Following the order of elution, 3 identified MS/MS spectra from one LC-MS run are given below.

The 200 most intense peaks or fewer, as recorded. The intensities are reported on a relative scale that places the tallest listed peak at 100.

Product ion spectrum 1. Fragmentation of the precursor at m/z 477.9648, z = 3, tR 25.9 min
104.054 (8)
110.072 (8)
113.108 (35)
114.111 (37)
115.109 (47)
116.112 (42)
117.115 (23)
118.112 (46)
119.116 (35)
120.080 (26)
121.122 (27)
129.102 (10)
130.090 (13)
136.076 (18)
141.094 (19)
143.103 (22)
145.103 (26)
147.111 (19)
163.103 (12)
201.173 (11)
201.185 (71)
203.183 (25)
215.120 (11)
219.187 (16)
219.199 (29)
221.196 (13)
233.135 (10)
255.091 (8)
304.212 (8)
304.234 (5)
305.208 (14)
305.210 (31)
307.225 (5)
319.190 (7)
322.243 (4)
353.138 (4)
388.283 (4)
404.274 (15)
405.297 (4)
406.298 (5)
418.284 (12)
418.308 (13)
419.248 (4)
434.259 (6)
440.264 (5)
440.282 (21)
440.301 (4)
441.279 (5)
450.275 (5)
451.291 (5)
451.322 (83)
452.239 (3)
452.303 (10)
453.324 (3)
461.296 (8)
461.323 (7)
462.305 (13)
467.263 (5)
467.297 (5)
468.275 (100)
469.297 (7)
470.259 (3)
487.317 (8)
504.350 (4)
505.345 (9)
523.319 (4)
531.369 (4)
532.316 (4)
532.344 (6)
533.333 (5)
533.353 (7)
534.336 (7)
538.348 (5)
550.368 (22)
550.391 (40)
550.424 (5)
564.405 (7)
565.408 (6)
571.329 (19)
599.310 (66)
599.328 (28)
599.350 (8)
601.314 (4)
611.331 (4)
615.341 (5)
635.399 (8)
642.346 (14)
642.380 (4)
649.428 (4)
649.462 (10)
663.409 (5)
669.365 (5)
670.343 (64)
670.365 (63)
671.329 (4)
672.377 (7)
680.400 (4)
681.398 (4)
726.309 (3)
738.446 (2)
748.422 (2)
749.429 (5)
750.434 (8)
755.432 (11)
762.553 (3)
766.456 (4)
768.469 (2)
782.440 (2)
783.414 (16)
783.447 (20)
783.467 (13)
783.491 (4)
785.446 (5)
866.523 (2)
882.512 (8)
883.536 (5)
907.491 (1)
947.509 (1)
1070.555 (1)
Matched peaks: y1 at 451.322 | y2 at 550.391 | y3 at 649.462 | y4 at 762.553 | b1 at 468.275 | b2 at 599.310 | b3 at 670.343 | b4 at 783.447 | b5 at 882.512 | y2-NH3 at 533.353 | a1 at 440.282 | a2 at 571.329 | imm M at 104.054 | imm Y at 136.076 | reporter ion at 113.108 | reporter ion at 114.111 | reporter ion at 115.109 | reporter ion at 116.112 | reporter ion at 117.115 | reporter ion at 118.112 | reporter ion at 119.116 | reporter ion at 121.122
Candidate: [iTRAQ8plex]-YMALVVK[iTRAQ8plex] [99%]
Cleavages seen: 6 of 6

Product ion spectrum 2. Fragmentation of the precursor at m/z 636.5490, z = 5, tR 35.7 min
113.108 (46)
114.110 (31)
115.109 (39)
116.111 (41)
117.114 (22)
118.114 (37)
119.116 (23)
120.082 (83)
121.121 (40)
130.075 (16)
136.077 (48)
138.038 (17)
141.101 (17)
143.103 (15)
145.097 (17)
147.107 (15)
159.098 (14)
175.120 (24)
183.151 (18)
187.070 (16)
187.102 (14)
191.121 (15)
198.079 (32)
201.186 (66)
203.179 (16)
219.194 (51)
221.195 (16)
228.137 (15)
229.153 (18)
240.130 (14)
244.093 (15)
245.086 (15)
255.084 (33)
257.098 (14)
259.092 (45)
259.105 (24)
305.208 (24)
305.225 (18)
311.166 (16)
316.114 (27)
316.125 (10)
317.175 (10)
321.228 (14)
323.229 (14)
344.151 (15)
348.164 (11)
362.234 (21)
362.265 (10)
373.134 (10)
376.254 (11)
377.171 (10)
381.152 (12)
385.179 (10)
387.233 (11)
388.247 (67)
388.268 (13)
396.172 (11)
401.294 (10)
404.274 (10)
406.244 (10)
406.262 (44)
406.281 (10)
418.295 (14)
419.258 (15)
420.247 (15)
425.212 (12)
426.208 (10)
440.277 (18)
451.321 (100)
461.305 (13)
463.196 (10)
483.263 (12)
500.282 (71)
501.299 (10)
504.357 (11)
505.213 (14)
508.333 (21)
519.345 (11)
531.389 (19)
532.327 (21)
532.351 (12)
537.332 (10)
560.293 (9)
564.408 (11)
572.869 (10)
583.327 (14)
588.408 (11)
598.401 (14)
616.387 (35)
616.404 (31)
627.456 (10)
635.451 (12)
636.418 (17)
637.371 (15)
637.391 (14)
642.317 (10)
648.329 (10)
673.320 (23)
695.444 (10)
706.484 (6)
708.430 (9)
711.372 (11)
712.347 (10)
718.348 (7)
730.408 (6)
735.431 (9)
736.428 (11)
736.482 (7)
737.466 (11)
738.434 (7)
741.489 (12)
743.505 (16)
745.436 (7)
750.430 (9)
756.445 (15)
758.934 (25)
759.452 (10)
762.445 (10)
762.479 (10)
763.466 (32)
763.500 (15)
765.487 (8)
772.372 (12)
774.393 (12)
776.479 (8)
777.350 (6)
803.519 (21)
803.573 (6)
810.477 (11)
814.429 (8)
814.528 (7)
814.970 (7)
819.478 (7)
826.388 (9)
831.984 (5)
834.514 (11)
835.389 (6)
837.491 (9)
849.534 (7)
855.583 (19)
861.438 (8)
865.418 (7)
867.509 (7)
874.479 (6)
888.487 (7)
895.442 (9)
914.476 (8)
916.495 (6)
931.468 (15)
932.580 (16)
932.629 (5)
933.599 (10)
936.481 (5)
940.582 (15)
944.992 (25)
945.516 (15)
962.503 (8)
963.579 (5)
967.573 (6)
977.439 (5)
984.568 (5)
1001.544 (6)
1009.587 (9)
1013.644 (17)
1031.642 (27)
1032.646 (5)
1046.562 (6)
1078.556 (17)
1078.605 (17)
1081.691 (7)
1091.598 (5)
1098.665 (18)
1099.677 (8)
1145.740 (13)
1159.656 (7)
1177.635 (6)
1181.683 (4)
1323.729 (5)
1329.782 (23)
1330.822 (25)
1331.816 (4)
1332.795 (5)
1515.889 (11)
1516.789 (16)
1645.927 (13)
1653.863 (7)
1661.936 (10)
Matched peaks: y1 at 175.120 | y4 at 500.282 | y5 at 932.580 | y6 at 1031.642 | y7^2 at 572.869 | y9 at 1330.822 | y11^2 at 758.934 | y12 at 1645.927 | y14^2 at 916.495 | y15^2 at 944.992 | y16^2 at 1001.544 | b1 at 406.262 | b3 at 616.404 | b4 at 763.466 | b5 at 834.514 | b7 at 1078.556 | b8 at 1177.635 | y4-NH3 at 483.263 | y6-H2O at 1013.644 | y11-NH3^2 at 750.430 | y15-NH3^2 at 936.481 | b6-H2O at 945.516 | a3 at 588.408 | internal-LGG at 228.137 | internal-GGE at 244.093 | internal-AED at 316.114 | internal-GGEE at 373.134 | internal-PIFAED at 673.320 | reporter ion at 113.108 | reporter ion at 114.110 | reporter ion at 115.109 | reporter ion at 116.111 | reporter ion at 117.114 | reporter ion at 118.114 | reporter ion at 119.116 | reporter ion at 121.121 | y6+i at 1032.646 | y9+i at 1331.816
Candidate: [iTRAQ8plex]-TPIFAEDVLGGEEGEGELVK[iTRAQ8plex]PVER [99%]
Cleavages seen: 16 of 23

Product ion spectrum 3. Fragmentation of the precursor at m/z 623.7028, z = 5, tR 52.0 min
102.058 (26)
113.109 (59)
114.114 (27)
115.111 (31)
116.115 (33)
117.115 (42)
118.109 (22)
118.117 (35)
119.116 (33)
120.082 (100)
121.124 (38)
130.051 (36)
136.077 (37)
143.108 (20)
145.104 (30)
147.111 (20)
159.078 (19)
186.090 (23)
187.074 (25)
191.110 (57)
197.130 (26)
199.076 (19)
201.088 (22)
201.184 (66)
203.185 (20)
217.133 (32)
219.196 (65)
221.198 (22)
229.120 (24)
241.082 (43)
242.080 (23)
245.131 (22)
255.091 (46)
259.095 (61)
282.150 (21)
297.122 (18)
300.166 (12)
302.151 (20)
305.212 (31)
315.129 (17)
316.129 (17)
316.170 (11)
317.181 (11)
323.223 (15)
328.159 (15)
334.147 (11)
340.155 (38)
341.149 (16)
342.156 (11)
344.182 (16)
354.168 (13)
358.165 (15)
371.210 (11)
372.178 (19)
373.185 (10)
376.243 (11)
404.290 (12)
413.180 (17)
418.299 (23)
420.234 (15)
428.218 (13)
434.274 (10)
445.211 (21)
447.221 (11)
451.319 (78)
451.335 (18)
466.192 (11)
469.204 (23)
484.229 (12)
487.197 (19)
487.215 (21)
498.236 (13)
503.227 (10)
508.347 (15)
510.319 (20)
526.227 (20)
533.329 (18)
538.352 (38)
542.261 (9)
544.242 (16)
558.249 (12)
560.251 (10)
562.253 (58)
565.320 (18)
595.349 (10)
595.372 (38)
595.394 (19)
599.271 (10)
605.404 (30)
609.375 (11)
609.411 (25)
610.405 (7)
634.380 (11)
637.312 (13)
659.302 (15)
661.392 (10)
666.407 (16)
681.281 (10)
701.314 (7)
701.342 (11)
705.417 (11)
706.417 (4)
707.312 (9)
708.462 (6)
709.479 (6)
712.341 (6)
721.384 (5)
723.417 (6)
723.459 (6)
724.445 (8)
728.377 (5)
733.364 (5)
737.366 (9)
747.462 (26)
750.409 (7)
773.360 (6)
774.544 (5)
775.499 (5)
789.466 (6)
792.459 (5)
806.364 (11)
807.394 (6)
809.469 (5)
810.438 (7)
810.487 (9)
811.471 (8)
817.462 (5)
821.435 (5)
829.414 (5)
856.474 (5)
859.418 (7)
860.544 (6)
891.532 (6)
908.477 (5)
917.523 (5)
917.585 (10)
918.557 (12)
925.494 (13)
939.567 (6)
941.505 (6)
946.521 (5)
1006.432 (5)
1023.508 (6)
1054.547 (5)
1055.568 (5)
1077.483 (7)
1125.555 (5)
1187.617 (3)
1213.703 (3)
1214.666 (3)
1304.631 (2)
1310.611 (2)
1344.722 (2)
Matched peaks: y1 at 451.319 | y2 at 538.352 | y3 at 595.372 | y4 at 666.407 | y7 at 925.494 | y8 at 1054.547 | y9 at 1125.555 | y14^2 at 829.414 | b1 at 130.051 | b2 at 259.095 | b3 at 372.178 | b4 at 487.197 | b5 at 558.249 | y5-H2O at 705.417 | y6-H2O at 792.459 | y7-NH3 at 908.477 | b2-H2O at 241.082 | b3-H2O at 354.168 | b4-H2O at 469.204 | a3 at 344.182 | internal-GAG at 186.090 | internal-DAQ at 315.129 | internal-ELD-H2O at 340.155 | internal-ELD at 358.165 | internal-LDAQ at 428.218 | internal-PFAE at 445.211 | internal-PTTFD at 562.253 | internal-PTTFDP at 659.302 | whole tag at 305.212 | reporter ion at 113.109 | reporter ion at 114.114 | reporter ion at 115.111 | reporter ion at 116.115 | reporter ion at 117.115 | reporter ion at 118.109 | reporter ion at 118.117 | reporter ion at 119.116 | b3+i at 373.185 | y5-H2O+i at 706.417
Candidate: [Acetyl]-SELDAQIPTTFDPFAEANAEDSGAGSK[iTRAQ8plex] [90%]
Cleavages seen: 13 of 26

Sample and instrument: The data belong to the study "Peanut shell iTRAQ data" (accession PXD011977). The sample originates from Arachis hypogaea. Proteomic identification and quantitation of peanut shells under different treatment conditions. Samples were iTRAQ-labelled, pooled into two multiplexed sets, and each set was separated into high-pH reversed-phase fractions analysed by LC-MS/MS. Recorded for this sample: run type: fraction series; material: shell; extract: high-pH reversed-phase peptide fraction; itraq channels: mixed treatment conditions. Proteolysis: trypsin. MS instrument: TripleTOF 5600.